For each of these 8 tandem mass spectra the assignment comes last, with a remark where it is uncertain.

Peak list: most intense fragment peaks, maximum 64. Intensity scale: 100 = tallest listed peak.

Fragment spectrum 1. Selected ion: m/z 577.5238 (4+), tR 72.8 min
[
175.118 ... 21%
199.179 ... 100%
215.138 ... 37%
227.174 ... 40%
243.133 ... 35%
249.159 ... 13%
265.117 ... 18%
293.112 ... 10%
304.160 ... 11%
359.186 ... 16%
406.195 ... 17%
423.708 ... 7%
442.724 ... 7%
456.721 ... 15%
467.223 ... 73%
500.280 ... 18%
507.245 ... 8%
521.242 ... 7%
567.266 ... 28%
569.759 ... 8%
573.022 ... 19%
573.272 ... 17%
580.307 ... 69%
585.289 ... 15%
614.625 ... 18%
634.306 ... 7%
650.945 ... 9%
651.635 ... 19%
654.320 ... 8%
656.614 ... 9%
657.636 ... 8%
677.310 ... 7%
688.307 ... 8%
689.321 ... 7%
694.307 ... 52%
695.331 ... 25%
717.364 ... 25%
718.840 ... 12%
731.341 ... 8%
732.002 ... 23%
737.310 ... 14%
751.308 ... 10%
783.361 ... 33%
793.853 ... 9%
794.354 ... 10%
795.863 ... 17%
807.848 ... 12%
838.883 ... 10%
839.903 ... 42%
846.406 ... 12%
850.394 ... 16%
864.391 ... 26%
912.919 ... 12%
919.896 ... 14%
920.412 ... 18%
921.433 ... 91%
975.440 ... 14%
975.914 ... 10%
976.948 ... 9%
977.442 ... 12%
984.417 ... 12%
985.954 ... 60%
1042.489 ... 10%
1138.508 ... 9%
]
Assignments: y1 175.118; a2 199.179; internal-LE-28 215.138; b2 227.174; internal-LE 243.133; internal-YE-28 265.117; internal-YE 293.112; y2 304.160; y5(2+) 359.186; internal-YLE 406.195; y6(2+) 423.708; y3 467.223; b4 507.245; y8(2+) 569.759; p-18(4+) 573.022; p-17(4+) 573.272; y4 580.307; b9(2+) 585.289; y14(3+) 656.614; y10-18(2+) 689.321; y15(3+) 694.307; y5 717.364; b11(2+) 731.341; y16(3+) 732.002; b12(2+) 795.863; y6 846.406; b13(2+) 864.391; y7 975.440; y14(2+) 984.417; y8 1138.508
Peptide candidates:
1) LLLEYLEEKYEEHLYER, carrying a calcium ion in place of two protons (+37.947 Da) at an undetermined site (prob. 90%)

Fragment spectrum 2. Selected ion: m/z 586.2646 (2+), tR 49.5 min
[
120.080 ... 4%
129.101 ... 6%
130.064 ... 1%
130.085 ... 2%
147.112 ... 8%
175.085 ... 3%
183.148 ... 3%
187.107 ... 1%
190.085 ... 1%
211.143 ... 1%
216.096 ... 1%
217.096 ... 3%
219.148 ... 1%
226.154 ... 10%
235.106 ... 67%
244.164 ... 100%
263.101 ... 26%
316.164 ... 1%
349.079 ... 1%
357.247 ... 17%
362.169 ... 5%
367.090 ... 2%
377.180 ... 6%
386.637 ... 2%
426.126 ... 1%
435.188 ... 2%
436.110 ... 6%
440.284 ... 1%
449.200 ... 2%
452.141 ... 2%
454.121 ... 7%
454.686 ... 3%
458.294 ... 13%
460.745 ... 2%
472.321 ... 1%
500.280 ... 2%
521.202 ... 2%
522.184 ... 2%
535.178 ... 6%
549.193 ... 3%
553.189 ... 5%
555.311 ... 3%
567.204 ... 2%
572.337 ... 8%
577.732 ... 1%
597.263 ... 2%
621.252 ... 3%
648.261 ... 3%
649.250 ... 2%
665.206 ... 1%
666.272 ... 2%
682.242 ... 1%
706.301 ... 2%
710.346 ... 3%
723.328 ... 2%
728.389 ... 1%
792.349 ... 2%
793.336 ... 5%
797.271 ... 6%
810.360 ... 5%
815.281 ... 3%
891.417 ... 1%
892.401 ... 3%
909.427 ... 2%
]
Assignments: F immonium 120.080; y1-18 129.101; y1-17 130.085; y1 147.112; internal-LP-28 183.148; internal-VS 187.107; internal-LP 211.143; internal-NT 216.096; y2-18 226.154; a2 235.106; y2 244.164; b2 263.101; internal-C[+47.9847]NT-18 349.079; y3 357.247; b3 362.169; internal-C[+47.9847]NT 367.090; y4-18 440.284; b4 449.200; internal-VSC[+47.9847]N 452.141; internal-SC[+47.9847]NT 454.121; y4 458.294; y5-17 555.311; y5 572.337; y6-17 706.301; y6 723.328; y7-18 792.349; y7-17 793.336; b7-18 797.271; y7 810.360; b7 815.281; y8-18 891.417; y8-17 892.401; y8 909.427
Peptide candidates:
1) DFVSC[+47.9847]NTLPK (prob. 90%)

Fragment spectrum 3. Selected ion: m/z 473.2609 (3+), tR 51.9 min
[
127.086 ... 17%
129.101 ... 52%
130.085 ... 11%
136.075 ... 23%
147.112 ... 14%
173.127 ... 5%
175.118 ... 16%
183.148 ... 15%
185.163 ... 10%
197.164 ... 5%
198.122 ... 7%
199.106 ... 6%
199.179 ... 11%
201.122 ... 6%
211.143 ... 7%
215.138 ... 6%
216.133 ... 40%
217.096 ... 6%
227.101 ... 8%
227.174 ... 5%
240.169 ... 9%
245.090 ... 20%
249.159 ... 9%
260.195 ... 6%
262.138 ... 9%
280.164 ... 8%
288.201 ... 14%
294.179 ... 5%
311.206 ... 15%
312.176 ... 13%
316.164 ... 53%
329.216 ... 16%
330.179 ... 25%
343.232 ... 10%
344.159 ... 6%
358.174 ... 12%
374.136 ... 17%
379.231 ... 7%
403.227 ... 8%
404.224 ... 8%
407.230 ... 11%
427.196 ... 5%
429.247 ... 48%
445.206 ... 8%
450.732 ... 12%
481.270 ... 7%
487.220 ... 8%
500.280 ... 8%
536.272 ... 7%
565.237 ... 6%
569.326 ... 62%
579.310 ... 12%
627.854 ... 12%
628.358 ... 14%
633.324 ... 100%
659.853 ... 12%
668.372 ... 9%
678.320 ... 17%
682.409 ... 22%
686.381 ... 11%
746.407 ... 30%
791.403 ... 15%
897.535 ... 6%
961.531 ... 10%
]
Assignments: y1-18 129.101; y1-17 130.085; y1 147.112; y2 260.195; internal-LSK-18 311.206; a3 316.164; internal-LSK 329.216; y3-64 343.232; b3 344.159; internal-D[-18.0106]FL 358.174; internal-PEM[+15.9949] 374.136; y3 407.230; internal-D[-18.0106]FLS 445.206; y8(2+) 481.270; internal-LPEM[+15.9949] 487.220; y4 536.272; y5-64 569.326; y11-64(2+) 627.854; y11-64(2+)+i 628.358; y5 633.324; y11(2+) 659.853; y6-64 682.409; y6 746.407; y8-64 897.535; y8 961.531
Peptide candidates:
1) VD[-18.0106]FLSKLPEM[+15.9949]LK (prob. 85%)

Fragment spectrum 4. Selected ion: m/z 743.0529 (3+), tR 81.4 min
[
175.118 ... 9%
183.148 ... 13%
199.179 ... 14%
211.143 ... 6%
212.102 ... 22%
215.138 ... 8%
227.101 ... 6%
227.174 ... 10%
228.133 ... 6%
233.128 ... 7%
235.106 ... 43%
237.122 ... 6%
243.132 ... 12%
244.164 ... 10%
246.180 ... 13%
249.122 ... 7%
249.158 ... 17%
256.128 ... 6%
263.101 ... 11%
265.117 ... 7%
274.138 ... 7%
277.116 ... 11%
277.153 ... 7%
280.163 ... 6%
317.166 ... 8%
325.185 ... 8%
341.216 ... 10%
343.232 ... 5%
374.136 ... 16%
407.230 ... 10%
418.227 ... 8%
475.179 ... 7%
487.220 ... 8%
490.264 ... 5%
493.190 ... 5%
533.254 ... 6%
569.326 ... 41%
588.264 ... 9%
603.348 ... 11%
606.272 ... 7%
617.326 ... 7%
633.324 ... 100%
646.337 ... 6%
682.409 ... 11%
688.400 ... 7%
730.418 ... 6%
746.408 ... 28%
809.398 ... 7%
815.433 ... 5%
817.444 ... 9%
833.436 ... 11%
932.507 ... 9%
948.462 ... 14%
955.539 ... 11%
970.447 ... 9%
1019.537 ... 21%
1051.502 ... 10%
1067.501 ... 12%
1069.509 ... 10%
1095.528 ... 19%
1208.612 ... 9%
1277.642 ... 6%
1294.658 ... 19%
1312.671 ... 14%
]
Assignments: internal-LP-28 183.148; internal-LP 211.143; internal-TL 215.138; internal-PE 227.101; a2 235.106; internal-FE-28 249.122; internal-SK[+58.0055]-18 256.128; b2 263.101; internal-SK[+58.0055] 274.138; internal-FE 277.116; y5(2+) 317.166; y3-64 343.232; b3-18 374.136; y3 407.230; b4-18 475.179; internal-LPEM[+15.9949] 487.220; internal-KVDF 490.264; b4 493.190; y5-64 569.326; b5-18 588.264; b5 606.272; y5 633.324; y6-64 682.409; y6 746.408; b7 833.436; y7 932.507; b8 948.462; y8-64 955.539; y8 1019.537; b9 1095.528; b10 1208.612; b11-18 1277.642
Peptide candidates:
1) DFETLKVDFLSK[+58.0055]LPEM[+15.9949]LK (prob. 75%)

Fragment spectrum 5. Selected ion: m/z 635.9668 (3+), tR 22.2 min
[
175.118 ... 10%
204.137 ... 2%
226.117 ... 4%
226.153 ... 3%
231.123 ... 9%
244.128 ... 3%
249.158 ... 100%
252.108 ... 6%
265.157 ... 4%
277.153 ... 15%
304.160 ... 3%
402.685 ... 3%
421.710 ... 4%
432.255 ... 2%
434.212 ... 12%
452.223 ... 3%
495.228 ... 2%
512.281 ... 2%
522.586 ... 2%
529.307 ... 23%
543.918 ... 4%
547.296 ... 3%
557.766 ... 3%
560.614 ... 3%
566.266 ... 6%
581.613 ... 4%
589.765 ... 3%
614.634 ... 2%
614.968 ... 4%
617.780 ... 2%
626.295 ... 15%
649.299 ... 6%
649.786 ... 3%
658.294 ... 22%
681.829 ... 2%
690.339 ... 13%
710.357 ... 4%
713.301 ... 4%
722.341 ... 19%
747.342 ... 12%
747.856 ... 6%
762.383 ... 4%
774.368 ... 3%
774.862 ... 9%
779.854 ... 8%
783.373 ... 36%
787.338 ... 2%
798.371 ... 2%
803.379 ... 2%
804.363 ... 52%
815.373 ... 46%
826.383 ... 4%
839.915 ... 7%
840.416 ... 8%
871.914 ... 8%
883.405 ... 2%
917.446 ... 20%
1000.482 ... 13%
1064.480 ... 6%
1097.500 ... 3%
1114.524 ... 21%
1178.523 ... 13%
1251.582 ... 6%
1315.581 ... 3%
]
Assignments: none made
Peptide candidates: unknown

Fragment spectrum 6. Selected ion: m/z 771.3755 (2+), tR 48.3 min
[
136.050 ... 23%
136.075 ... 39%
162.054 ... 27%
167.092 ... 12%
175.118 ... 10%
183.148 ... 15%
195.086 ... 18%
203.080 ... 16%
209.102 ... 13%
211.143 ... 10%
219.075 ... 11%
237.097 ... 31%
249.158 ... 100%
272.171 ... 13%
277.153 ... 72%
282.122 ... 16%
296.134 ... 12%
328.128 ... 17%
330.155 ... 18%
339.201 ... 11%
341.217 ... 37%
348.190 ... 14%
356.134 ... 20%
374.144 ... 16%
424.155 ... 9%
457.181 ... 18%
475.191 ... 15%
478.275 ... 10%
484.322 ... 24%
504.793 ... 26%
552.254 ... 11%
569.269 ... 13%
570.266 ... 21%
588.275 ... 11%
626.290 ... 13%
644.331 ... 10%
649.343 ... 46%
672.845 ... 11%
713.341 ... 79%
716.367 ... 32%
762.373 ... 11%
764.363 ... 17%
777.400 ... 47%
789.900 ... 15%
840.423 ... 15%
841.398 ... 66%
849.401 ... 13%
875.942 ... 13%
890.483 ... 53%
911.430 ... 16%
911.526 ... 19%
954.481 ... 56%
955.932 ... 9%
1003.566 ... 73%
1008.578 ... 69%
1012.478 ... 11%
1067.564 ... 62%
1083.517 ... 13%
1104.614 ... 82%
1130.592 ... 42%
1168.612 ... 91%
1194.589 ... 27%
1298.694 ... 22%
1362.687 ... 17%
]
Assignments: Y immonium 136.075; y1 175.118; b2-18 203.080; internal-IQP 339.201; b3-18 356.134; b3 374.144; b4-18 457.181; b4 475.191; b5-18 570.266; b5 588.275; y5-64 649.343; y5 713.341; p-18(2+) 762.373; y6-64 777.400; y6 841.398; y7-64 890.483; y7 954.481; y8-64 1003.566; y8 1067.564; y9-64 1104.614; y9 1168.612
Peptide candidates:
1) YGH[+15.9949]TLIQPFM[+15.9949]FR (prob. 60%)

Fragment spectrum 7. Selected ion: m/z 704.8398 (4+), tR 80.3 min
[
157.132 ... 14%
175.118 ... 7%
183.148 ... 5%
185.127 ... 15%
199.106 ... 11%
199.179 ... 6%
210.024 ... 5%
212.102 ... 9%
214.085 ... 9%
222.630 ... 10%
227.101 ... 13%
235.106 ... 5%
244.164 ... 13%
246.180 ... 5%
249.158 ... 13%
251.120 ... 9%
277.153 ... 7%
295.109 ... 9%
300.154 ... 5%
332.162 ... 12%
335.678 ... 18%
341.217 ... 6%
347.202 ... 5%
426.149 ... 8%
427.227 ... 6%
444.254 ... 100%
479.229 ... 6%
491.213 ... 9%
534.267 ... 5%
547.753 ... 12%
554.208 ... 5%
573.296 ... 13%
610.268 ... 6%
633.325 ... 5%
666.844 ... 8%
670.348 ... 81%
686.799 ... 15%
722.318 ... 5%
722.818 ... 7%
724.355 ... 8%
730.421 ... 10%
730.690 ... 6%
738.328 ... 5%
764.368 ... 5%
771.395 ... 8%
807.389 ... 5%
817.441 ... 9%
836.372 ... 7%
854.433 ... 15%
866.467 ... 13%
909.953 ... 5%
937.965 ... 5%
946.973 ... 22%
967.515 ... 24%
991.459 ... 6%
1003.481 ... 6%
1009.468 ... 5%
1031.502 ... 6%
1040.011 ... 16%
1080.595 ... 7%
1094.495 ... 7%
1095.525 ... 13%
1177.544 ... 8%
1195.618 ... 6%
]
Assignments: a2 157.132; y1 175.118; b2 185.127; internal-PE-28 199.106; y4(2+) 222.630; internal-PE 227.101; internal-M[+15.9949]F 295.109; b3 332.162; y6(2+) 335.678; y3 347.202; internal-M[+15.9949]FM 426.149; y4-17 427.227; y4 444.254; b4 479.229; internal-M[+15.9949]FMQ 554.208; y5 573.296; b5 610.268; y12(2+) 666.844; y6 670.348; y13(2+) 724.355; b6 738.328; y15(2+) 854.433; y8 866.467; y16-17(2+) 909.953; y17-18(2+) 937.965; y17(2+) 946.973; y9 967.515; y18-17(2+) 1031.502; y18(2+) 1040.011; y10 1080.595; y19-17(2+) 1095.525; y11 1195.618
Peptide candidates:
1) ALM[+15.9949]FMQWGQFLDHDITLT[-18.0106]PEPATR (prob. 85%)

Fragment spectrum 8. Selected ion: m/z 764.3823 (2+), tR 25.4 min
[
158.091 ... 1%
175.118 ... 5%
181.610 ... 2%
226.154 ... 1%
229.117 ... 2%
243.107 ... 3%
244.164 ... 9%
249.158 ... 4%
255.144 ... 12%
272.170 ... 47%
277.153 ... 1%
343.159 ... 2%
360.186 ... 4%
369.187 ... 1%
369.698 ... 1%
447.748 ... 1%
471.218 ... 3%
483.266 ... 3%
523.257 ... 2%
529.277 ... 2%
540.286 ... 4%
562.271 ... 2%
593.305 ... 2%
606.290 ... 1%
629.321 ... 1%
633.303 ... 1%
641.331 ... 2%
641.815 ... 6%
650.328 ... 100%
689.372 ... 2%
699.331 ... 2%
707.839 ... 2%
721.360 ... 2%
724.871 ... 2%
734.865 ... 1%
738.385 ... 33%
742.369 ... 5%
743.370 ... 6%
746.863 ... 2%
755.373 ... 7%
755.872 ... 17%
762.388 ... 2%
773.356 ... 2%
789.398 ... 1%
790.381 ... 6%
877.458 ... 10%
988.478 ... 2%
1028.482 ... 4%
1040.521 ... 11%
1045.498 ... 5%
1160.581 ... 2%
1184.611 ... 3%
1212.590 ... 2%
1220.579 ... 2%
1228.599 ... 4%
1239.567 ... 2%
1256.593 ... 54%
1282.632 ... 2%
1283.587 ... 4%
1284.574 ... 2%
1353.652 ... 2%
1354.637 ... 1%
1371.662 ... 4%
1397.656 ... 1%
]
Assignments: y1-17 158.091; y1 175.118; b2 229.117; internal-NQ 243.107; y2-17 255.144; y2 272.170; b3 343.159; y3-17 369.187; y7(2+) 369.698; y8(2+) 447.748; b4 471.218; y4 483.266; b9(2+) 523.257; y9(2+) 529.277; y5 540.286; internal-NQYR 562.271; y10(2+) 593.305; y6 641.331; y11-17(2+) 641.815; y11(2+) 650.328; y12-17(2+) 699.331; y12(2+) 707.839; y7-17 721.360; y7 738.385; p-18(2+) 755.373; p-17(2+) 755.872; a6 762.388; b6-17 773.356; b6 790.381; y8-17 877.458; b8 988.478; b9-17 1028.482; y9-17 1040.521; b9 1045.498; a11 1228.599; b11-17 1239.567; b11 1256.593; y11-17 1282.632; b12 1353.652; y12-17 1397.656
Peptide candidates:
1) LN[+0.9840]NQYRPTGPNPR (prob. 99%)

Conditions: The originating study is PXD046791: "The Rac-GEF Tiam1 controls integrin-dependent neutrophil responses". The origin of the sample is Mus musculus. GST-Rac1-G15A pull-down on glutathione beads from fMLP-treated neutrophils; short SDS-PAGE, in-gel trypsin digestion, high-pH reversed-phase fractionation into four fractions (Oasis HLB tips); nanoLC-MS/MS on Orbitrap with FAIMS-Pro. Recorded for this sample: material: neutrophils; treatment: fMLP; bait GST-Rac1-G15A; extract: GST-Rac1-G15A pull-down, high-pH reversed-phase fractions. Enzyme: trypsin. The instrument in this experiment was Orbitrap Fusion Lumos; ions were fragmented by HCD.